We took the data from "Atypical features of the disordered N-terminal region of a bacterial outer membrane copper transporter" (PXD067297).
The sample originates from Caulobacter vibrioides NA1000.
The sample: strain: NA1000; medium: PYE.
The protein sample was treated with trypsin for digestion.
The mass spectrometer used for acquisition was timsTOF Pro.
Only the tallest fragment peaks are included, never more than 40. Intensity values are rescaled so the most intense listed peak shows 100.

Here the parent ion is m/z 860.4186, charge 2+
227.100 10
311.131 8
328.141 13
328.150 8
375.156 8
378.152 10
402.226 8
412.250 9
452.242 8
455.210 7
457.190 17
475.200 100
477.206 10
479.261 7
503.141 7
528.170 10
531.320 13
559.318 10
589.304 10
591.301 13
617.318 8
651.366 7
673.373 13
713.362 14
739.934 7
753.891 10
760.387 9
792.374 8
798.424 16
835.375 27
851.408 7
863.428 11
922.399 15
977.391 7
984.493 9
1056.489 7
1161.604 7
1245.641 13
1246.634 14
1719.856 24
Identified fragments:
378.152 → y3
475.200 → y4
798.424 → y7
835.375 → b9
922.399 → b10
1245.641 → b13
457.190 → y4-H2O
851.408 → precursor-H2O^2
328.150 → internal PET
651.366 → internal PLLPET
1246.634 → b13 13C
Suggested sequence: ANYAIMGGGSPLLPETE
Match confidence: favoured
Measured neutral mass: 1718.823 Da